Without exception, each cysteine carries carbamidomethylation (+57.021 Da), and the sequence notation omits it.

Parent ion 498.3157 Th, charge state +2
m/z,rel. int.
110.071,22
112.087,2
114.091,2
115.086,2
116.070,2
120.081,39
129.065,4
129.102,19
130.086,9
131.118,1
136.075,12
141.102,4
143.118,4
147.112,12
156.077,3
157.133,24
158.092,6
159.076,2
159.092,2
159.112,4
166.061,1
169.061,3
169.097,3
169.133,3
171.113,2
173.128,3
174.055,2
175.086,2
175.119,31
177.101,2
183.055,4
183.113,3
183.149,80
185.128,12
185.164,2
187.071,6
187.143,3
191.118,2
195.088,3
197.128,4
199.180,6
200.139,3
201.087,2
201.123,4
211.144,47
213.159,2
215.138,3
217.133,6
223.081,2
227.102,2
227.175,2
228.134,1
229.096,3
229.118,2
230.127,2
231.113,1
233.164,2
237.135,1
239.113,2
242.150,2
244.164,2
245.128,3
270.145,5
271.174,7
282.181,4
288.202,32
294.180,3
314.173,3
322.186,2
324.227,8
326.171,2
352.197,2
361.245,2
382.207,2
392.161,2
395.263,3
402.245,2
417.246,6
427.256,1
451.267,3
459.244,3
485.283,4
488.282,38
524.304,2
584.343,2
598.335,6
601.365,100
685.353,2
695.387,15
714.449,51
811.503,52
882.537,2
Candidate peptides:
- LAPLLAELR (very high)
Monoisotopic mass: 994.6175 Da; Matched intensity: 65%; Bond coverage: 8 of 8; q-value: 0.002; Residues whose order the peaks leave open: none
Ions assigned:
112.087: R-17 immonium
141.102: int(AP-28)
157.133: a2
158.092: y1-17
169.097: int(AP)
175.119: y1
183.149: int(PL-28)
185.128: b2
199.180: int(LL-28)
201.087: int(AE)
211.144: int(PL)
227.175: int(LL)
271.174: y2-17
282.181: b3
288.202: y2
314.173: int(LAE)
324.227: int(PLL)
395.263: b4
417.246: y3
427.256: int(LLAE)
488.282: y4
524.304: int(PLLAE)
584.343: y5-17
601.365: y5
714.449: y6
811.503: y7
882.537: y8

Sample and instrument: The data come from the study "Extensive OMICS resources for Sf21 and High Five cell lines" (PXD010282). The study covers Spodoptera frugiperda and Trichoplusia ni. The peptides result from digestion with trypsin. Where isotope peaks gave a fragment's charge, it was converted to its singly charged m/z.